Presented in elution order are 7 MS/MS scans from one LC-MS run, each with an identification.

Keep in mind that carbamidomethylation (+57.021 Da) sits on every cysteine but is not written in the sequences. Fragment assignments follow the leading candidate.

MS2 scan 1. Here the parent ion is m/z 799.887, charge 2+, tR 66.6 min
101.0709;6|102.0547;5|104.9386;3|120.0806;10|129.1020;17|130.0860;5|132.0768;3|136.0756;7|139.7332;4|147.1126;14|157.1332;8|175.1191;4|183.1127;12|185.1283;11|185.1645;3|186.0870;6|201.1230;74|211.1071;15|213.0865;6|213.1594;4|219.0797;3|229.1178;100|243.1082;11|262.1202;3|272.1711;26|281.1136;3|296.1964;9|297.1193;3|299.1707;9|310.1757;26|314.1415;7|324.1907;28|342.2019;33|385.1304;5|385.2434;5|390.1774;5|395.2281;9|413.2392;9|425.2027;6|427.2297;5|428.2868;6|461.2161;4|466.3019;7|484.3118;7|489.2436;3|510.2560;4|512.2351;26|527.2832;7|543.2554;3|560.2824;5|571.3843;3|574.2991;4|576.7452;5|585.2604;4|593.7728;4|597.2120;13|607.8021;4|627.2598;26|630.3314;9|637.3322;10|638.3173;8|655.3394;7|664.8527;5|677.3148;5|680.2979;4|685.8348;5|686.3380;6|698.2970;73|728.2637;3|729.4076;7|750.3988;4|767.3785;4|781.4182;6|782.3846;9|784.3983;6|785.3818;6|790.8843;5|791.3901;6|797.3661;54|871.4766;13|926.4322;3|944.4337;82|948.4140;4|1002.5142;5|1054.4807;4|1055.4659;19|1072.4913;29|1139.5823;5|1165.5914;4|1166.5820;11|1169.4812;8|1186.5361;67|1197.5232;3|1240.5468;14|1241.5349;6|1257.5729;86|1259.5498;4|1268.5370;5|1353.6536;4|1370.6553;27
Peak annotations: y1 +K = 147.1126, y2 +Y = 310.1757, y3 +D = 425.2027, y4 +S = 512.2351, y5 +D = 627.2598, y6 +A = 698.2970, y7 +V = 797.3661, y8 +F = 944.4337, y9 +Q = 1072.4913, y10 +N = 1186.5361, y10^2+ = 593.7728, y11 +A = 1257.5729, y12 +I = 1370.6553, y12^2+ = 685.8348, b2 +EV = 229.1178, b3 +I = 342.2019, b4 +A = 413.2392, b5 +N = 527.2832, b6 +Q = 655.3394, y1-H2O = 129.1020, y1-NH3 = 130.0860, y7-H2O^2+ = 390.1774, y8-H2O = 926.4322, y9-H2O = 1054.4807, y9-NH3 = 1055.4659, y10-NH3^2+ = 585.2604, y11-NH3 = 1240.5468, y12-NH3^2+ = 677.3148, b2-H2O = 211.1071, b3-H2O = 324.1907, b4-H2O = 395.2281, b5-NH3 = 510.2560, b6-H2O = 637.3322, b6-NH3 = 638.3173, b7-H2O = 784.3983, b7-NH3 = 785.3818, a1 = 102.0547, a2 = 201.1230, a4 = 385.2434, precursor-H2O^2+ = 790.8843, int. IA-CO = 157.1332, int. IA = 185.1283, int. VI-CO = 185.1645, int. AN = 186.0870, int. VI = 213.1594, int. NQ = 243.1082, int. IAN = 299.1707, int. IANQ = 427.2297, int. ANQF = 461.2161, int. NQFV = 489.2436, immonium Q = 101.0709, immonium F = 120.0806, immonium Y = 136.0756, y12^2+ M+1 = 686.3380, precursor-H2O^2+ M+1 = 791.3901
Leading candidate: EVIANQFVADSDYK
Certainty: confident

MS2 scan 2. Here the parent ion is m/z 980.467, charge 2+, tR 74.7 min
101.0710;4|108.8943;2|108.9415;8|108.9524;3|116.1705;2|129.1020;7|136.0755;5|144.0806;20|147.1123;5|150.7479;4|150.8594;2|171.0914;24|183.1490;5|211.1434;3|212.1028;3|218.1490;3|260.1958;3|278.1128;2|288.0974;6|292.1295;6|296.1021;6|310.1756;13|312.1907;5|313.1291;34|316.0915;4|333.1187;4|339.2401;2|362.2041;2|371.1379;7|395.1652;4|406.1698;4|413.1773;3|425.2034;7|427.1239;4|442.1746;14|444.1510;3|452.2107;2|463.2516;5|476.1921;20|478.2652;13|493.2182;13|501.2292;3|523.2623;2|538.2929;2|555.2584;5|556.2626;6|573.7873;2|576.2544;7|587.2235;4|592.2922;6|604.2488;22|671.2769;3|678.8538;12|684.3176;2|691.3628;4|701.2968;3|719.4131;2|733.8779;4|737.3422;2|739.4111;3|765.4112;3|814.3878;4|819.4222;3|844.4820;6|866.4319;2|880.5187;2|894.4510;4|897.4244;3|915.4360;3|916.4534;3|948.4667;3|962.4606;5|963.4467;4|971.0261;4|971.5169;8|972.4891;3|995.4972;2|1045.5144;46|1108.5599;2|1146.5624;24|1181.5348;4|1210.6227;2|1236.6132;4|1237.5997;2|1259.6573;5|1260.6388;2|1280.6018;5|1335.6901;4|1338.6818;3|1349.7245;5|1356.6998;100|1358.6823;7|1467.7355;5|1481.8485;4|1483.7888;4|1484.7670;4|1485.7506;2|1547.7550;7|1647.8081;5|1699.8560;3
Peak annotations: y1 +K = 147.1123, y4 +TM(ox)G = 452.2107, y7 +GEV = 737.3422, y11 = 1181.5348, y15 = 1547.7550, b2 +NP = 212.1028, b4 +SN = 413.1773, b9 = 866.4319, b11 +EI = 1108.5599, b13 +DG = 1280.6018, y1-H2O = 129.1020, b4-H2O = 395.1652, precursor-CH4SO^2+ = 948.4667
Leading candidate: NPSNPAVVSEIDGEVTM(ox)GK
Certainty: fairly confident

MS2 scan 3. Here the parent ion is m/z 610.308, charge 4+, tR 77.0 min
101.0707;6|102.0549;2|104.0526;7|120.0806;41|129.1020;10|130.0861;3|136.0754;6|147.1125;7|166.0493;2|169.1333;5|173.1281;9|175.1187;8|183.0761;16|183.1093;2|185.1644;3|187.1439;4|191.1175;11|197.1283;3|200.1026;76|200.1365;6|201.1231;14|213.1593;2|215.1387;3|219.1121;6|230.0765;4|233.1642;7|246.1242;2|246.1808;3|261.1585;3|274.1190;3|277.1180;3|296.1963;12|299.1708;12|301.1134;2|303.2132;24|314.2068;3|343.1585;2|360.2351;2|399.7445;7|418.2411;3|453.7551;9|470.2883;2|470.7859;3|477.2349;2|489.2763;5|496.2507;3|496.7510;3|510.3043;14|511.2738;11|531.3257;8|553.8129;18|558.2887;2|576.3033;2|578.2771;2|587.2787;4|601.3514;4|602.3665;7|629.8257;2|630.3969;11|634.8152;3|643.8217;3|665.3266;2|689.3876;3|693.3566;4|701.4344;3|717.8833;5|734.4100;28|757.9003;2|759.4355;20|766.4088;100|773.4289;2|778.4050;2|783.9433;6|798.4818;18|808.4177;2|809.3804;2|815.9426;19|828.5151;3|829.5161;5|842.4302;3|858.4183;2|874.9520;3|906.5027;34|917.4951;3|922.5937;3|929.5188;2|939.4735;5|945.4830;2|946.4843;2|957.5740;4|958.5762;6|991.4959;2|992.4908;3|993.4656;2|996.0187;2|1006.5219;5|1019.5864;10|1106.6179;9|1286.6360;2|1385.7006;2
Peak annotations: y1 +R = 175.1187, y2 +K = 303.2132, y3 +G = 360.2351, y4 +E = 489.2763, y5 +L = 602.3665, y6 +V = 701.4344, y7 +P = 798.4818, y7^2+ = 399.7445, y8 +M = 929.5188, y15^2+ = 874.9520, y16^2+ +E = 939.4735, y17^2+ +L = 996.0187, b2 +FA = 219.1121, a2 = 191.1175, immonium Q = 101.0707, immonium E = 102.0549, immonium M = 104.0526, immonium F = 120.0806, immonium Y = 136.0754
Leading candidate: FANDLEDYAKVDQMPVLEGKR
Certainty: fairly confident
Probable second peptide in the scan: ISIFEVIDKR, charge 2, m/z 610.35; its peaks: b2 = 201.1231, b3 = 314.2068, y3 = 418.2411, y4 = 531.3257, y5 = 630.3969, b6 = 689.3876, y6 = 759.4355, y7 = 906.5027, b8 = 917.4951, y8 = 1019.5864, y9 = 1106.6179

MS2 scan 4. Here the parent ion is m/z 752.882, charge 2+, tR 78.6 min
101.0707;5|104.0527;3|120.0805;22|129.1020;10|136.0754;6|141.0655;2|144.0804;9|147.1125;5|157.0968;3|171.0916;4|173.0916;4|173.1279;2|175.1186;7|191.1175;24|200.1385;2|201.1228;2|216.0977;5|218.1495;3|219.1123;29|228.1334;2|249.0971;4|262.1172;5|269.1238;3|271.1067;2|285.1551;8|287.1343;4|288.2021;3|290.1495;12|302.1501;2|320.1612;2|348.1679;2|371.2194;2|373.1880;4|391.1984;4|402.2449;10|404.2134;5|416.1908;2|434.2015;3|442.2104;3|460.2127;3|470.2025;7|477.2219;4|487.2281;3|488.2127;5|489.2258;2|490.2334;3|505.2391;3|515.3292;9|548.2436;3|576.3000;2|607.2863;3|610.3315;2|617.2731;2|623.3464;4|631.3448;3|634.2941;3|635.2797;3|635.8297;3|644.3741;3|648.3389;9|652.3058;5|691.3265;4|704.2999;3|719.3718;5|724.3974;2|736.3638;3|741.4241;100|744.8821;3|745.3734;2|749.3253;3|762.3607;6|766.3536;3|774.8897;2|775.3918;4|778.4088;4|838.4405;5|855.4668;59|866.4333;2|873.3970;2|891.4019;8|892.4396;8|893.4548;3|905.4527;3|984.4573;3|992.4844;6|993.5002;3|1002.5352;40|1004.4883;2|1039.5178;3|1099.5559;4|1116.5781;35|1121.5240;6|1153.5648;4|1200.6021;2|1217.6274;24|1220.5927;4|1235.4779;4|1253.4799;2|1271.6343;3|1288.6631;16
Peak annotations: y1 +K = 147.1125, y4 +AEG = 404.2134, y6 +PF = 648.3389, y7 +A = 719.3718, y8 +W = 905.4527, y9 +S = 992.4844, y10 +E = 1121.5240, y11 +V = 1220.5927, b2 +GV = 157.0968, b3 +Q = 285.1551, a2 = 129.1020, immonium Q = 101.0707, immonium F = 120.0805
Leading candidate: GVQVESWAPFAEGK
Certainty: fairly confident
Probable second peptide in the scan: YDTMHGQFDGTIEADVENSK, charge 3, m/z 752.99; its peaks: y5 = 576.3000, y6 = 691.3265, y7 = 762.3607, y8 = 891.4019, y9 = 1004.4883, b11 = 1253.4799

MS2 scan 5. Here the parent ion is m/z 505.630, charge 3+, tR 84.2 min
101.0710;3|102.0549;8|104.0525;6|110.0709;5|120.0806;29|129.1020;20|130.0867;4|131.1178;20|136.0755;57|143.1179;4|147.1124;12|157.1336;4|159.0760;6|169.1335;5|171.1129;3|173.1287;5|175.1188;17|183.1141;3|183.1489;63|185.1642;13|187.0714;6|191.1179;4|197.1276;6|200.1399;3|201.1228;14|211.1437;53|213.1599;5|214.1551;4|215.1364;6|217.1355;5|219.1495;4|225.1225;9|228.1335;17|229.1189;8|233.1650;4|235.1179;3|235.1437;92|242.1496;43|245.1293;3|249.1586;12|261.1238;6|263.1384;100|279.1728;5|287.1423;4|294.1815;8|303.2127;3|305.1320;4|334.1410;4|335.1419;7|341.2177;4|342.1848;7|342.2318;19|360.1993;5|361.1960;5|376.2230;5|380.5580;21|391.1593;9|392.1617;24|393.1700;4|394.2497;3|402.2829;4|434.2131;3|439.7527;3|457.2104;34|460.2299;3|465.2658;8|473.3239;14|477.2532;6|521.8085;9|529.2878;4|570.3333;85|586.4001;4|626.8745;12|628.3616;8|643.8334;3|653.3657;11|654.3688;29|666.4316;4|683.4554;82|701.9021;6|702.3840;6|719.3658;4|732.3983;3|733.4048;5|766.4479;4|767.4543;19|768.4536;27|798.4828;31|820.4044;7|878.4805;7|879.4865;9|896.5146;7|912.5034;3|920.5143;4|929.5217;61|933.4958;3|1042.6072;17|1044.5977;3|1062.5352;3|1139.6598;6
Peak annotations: y1 +R = 175.1188, y2 +K = 303.2127, y3 +V = 402.2829, y4 +A = 473.3239, y5 +I = 586.4001, y6 +P = 683.4554, y6^2+ = 342.2318, y7 +D = 798.4828, y8 +M = 929.5217, y8^2+ = 465.2658, y9 +L = 1042.6072, y9^2+ = 521.8085, y10 +P = 1139.6598, y10^2+ = 570.3333, y10^3+ = 380.5580, y11^2+ +I = 626.8745, b2 +VY = 263.1384, b3 +I = 376.2230, y6-NH3 = 666.4316, y8-NH3 = 912.5034, b2-H2O = 245.1293, a2 = 235.1437, int. AV-CO = 143.1179, int. AV = 171.1129, int. IP-CO = 183.1489, int. IP = 211.1437, int. PLM = 342.1848, int. PLMD = 457.2104, immonium M = 104.0525, immonium Y = 136.0755
Leading candidate: VYIPLMDPIAVKR
Certainty: confident

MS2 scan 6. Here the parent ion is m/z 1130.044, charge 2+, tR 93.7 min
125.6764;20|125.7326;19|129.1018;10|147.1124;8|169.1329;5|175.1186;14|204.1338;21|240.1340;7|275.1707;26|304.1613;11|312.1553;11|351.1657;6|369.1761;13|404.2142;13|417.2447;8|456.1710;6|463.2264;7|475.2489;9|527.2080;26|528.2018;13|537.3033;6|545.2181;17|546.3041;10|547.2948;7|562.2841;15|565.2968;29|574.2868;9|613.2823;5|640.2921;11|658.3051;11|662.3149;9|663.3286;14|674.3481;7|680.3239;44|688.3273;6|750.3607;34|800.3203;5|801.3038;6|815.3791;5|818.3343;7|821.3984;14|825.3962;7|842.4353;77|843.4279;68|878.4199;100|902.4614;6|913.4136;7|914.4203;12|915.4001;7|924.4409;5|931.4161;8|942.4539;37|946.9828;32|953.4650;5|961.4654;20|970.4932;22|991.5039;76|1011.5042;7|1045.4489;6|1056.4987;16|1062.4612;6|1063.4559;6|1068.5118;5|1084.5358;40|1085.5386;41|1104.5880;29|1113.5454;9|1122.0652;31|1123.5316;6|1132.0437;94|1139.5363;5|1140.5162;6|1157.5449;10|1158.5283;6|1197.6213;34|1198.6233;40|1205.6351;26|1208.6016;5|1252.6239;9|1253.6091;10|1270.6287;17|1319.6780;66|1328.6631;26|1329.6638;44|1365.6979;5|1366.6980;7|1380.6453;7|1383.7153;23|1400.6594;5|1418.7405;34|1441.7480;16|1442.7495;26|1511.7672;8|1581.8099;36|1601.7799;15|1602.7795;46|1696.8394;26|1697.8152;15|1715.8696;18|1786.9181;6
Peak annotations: y1 +R = 175.1186, y2 +E = 304.1613, y3 +I = 417.2447, y5 +QE = 674.3481, y7 +PA = 842.4353, y8 +Q = 970.4932, y9 +N = 1084.5358, y10 +L = 1197.6213, y11 +M = 1328.6631, y12 +L = 1441.7480, y13 +C = 1601.7799, b5 = 545.2181, b6 +L = 658.3051, b7 +C = 818.3343, b8 +L = 931.4161, b9 +M = 1062.4612, y8-NH3 = 953.4650, y14-H2O = 1696.8394, b4-H2O = 456.1710, b5-H2O = 527.2080, b6-H2O = 640.2921, b7-H2O = 800.3203, b7-NH3 = 801.3038, b8-H2O = 913.4136, b9 M+1 = 1063.4559, y9 M+1 = 1085.5386, y10 M+1 = 1198.6233, y12 M+1 = 1442.7495
Leading candidate: ETENALCLMLNQPAQEIER
Certainty: confident

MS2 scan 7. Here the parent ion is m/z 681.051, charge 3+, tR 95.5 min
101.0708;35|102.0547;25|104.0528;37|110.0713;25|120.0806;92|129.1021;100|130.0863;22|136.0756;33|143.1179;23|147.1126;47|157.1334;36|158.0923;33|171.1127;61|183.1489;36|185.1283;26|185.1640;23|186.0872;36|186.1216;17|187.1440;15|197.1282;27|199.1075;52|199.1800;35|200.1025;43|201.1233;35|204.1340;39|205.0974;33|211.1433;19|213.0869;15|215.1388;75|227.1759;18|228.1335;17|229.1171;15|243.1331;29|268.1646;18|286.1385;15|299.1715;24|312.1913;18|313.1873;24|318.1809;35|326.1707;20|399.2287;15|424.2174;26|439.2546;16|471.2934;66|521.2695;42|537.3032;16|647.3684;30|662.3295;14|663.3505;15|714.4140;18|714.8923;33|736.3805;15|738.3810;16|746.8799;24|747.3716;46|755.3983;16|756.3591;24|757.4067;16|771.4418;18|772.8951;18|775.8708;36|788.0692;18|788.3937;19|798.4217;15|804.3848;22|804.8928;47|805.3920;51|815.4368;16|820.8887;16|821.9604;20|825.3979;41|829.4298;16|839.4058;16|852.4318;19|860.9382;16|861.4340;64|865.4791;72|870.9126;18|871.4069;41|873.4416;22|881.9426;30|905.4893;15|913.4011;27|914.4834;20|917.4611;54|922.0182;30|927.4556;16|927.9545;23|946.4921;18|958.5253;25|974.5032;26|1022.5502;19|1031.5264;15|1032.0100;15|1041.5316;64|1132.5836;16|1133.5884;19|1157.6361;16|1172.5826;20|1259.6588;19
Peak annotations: y1 +K = 147.1126, y2 +G = 204.1340, y5 +PAV = 471.2934, y7 +KD = 714.4140, y9 +ML = 958.5253, y11 +AQ = 1157.6361, y14^2+ +SLA = 714.8923, y15^2+ +I = 771.4418, y16^2+ +T = 821.9604, y17^2+ +S = 865.4791, y18^2+ +I = 922.0182, y19^3+ +P = 647.3684, b2 +TP = 199.1075, b3 +I = 312.1913, b4 +S = 399.2287, y1-H2O = 129.1021, y1-NH3 = 130.0863, y2-H2O = 186.1216, a2 = 171.1127, int. AVG = 228.1335, int. PAV = 268.1646, immonium Q = 101.0708, immonium M = 104.0528
Leading candidate: TPISTISLAAQMLKDPAVGK
Certainty: confident

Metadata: Proteolysis was carried out with trypsin. Acquisition: HCD on Orbitrap Exploris 480.